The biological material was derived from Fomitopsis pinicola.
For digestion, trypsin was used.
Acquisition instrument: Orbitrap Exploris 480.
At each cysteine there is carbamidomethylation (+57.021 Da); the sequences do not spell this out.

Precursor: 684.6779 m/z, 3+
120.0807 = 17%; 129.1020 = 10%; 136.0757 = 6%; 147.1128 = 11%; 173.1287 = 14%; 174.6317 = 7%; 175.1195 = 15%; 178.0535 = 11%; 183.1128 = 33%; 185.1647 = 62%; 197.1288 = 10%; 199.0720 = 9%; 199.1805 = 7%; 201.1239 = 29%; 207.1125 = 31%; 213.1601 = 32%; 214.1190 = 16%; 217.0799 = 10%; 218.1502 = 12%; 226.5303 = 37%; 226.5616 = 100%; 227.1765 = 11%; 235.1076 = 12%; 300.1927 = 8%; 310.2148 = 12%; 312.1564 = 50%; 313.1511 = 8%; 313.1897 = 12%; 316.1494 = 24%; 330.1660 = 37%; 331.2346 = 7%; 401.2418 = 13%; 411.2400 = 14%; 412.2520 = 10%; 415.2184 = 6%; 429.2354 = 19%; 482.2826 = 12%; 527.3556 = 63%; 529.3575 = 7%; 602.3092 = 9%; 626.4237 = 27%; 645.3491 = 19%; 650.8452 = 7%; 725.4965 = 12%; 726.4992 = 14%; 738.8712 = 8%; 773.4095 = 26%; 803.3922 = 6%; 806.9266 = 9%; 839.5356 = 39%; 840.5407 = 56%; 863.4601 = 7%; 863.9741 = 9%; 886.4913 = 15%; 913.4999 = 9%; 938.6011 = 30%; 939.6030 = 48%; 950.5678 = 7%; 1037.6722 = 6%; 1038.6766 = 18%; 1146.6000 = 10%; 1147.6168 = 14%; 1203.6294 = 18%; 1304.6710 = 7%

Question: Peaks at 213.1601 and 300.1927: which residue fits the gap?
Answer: Delta = 87.0326; match: serine (S) (residue mass 87.0320).

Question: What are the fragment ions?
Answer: 175.12 is y(1)+ | 411.24 is y(3)+ | 482.28 is y(4)+ | 645.35 is y(5)+ | 773.41 is y(6)+ | 886.49 is y(7)+ | 1146.60 is y(9)+ | 1203.63 is y(10)+ | 602.31 is y(10)++ | 1304.67 is y(11)+ | 738.87 is y(13)++ | 803.39 is y(14)++ | 213.16 is b(2)+ | 300.19 is b(3)+ | 185.16 is a(2)+ | 120.08 is imm. F | 136.08 is imm. Y

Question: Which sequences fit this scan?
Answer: VLSFEGDTGPYLQYAHVR [very strong, 99%]
Probable second peptide in the scan: LSEVVNVVPVIAK (2+), giving 147.11 is y(1)+ | 201.12 is b(2)+ | 218.15 is y(2)+ | 330.17 is b(3)+ | 331.23 is y(3)+ | 429.24 is b(4)+ | 527.36 is y(5)+ | 626.42 is y(6)+ | 725.50 is y(7)+ | 839.54 is y(8)+ | 938.60 is y(9)+ | 1037.67 is y(10)+